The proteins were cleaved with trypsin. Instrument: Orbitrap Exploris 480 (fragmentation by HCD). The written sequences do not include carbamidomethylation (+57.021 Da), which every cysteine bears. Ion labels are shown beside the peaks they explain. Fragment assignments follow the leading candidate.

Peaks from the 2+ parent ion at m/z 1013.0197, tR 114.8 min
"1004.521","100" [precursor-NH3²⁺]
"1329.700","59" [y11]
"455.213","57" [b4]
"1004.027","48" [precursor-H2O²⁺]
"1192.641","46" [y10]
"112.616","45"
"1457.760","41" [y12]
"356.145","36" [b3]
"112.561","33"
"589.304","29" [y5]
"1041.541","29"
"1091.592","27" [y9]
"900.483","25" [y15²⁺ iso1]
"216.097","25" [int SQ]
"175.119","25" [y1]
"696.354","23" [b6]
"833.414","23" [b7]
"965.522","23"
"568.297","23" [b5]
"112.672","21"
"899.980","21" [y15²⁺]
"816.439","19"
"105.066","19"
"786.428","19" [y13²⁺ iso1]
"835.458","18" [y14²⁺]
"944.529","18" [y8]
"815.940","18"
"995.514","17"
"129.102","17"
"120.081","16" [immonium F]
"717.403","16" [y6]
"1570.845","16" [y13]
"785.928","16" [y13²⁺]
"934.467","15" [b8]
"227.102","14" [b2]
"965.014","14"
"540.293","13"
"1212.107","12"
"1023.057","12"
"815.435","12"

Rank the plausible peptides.
PEEVIQHTFNLKSQQAR
Est. probability: 90%
Alternative assignments: nothing close

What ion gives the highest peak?
The peak at m/z 1004.521 belongs to precursor-NH3²⁺, i.e. the whole peptide after loss of ammonia.

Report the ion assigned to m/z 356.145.
m/z: 356.145 | Ion: b3 | Description: the first 3 residues (PEE), charge 1+

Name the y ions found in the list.
y1, y5, y6, y8, y9, y10, y11, y12, y13, y14 and y15.

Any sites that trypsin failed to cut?
1 left uncut: after K12.